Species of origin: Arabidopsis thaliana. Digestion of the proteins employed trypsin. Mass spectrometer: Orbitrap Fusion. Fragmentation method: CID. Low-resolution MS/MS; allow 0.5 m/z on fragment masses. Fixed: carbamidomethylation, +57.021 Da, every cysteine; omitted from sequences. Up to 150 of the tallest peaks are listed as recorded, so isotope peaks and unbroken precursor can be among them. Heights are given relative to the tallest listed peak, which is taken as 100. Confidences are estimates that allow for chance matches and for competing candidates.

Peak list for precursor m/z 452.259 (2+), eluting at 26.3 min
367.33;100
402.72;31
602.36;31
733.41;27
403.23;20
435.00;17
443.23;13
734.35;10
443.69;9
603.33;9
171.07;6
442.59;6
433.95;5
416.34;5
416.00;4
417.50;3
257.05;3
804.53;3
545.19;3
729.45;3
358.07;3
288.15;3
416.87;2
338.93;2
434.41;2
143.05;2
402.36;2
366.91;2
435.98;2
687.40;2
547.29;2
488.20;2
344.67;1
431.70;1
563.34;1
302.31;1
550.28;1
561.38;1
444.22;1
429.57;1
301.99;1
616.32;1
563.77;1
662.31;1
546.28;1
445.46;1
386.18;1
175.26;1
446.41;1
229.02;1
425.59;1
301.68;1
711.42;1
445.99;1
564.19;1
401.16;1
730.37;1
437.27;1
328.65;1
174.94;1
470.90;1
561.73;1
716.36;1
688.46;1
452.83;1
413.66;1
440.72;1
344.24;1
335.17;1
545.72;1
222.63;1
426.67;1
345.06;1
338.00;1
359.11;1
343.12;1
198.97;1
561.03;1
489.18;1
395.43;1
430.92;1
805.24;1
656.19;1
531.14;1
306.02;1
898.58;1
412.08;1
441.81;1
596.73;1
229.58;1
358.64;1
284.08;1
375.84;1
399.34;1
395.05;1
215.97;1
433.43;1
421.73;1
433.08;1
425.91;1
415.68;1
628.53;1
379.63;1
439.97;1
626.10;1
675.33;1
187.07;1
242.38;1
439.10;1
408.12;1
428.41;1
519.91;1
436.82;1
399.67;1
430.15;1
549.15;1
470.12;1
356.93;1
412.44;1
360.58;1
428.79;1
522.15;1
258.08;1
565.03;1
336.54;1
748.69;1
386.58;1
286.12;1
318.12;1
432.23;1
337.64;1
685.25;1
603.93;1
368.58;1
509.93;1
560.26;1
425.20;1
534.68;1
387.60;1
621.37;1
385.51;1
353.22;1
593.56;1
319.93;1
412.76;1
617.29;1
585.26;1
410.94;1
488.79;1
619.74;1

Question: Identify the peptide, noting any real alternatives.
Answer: VAMGEKLR (confident)

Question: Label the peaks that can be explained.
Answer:
a(2) 143.05
b(2) 171.07
y(2) 288.15
y(6)^2 367.33
y(7)^2 402.72
y(3) 416.34
precursor-18^2 443.23
y(4) 545.19
y(5) 602.36
y(5) 13C 603.33
b(7) 729.45
b(7) 13C 730.37
y(6) 733.41
y(6) 13C 734.35
y(7) 804.53